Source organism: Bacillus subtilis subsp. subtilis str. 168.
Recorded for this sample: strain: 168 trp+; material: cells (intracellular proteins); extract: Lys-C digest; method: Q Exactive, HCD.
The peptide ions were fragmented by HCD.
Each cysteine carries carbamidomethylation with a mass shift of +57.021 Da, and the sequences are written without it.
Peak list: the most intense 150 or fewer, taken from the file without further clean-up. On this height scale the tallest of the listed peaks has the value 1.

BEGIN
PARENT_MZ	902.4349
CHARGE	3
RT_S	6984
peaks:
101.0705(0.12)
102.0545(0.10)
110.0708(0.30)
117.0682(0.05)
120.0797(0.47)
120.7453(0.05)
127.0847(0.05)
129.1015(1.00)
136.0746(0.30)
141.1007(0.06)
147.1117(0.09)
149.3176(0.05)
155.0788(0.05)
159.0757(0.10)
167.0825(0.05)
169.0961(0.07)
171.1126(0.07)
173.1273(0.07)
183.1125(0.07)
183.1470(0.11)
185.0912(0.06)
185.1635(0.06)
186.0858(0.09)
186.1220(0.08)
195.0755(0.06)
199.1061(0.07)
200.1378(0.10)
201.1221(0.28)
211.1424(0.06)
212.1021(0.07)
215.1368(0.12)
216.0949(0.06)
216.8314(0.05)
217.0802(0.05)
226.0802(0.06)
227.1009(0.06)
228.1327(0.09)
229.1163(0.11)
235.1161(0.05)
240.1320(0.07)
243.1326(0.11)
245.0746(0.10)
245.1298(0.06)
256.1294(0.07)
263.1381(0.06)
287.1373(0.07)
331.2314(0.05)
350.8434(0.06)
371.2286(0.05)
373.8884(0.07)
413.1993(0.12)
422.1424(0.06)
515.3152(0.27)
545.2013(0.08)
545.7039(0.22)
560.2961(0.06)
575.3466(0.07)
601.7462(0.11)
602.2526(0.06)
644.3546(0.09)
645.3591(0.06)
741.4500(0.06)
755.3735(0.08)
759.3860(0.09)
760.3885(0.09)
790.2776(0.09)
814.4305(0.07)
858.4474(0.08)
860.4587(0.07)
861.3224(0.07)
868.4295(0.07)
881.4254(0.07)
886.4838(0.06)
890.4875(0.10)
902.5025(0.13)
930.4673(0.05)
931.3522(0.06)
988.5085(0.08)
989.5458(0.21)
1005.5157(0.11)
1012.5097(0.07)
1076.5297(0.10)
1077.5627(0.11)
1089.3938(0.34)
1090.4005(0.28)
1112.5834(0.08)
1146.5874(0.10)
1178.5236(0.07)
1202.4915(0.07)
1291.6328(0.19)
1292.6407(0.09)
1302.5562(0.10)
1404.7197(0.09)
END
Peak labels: y1 at 147.1117, y5 at 515.3152, y6 at 644.3546, y7 at 759.3860, y8 at 858.4474, y9 at 1005.5157, y12 at 1291.6328, y13 at 1404.7197, b6 at 790.2776, b7 at 861.3224, b9 at 1089.3938, b9^2 at 545.2013, b10 at 1202.4915, b10^2 at 601.7462, y1-H2O at 129.1015, GPT internal at 256.1294, imm Q at 101.0705, imm E at 102.0545, imm H at 110.0708, imm F at 120.0797, imm Y at 136.0746, b10^2 iso1 at 602.2526, y6 iso1 at 645.3591, y7 iso1 at 760.3885, b9 iso1 at 1090.4005, y12 iso1 at 1292.6407
Proposed peptide: HNYEMDANNLVISQAFVDEGPTLK (99%)
Modifications: none; Precursor mass error: +1.0 ppm; Bonds covered: 12 of 23; Source protein: Large ribosomal subunit protein uL22 (rplV, P42060); Organism: Bacillus subtilis; Neutral mass: 2704.283 Da; Specificity: one end was not made by the enzyme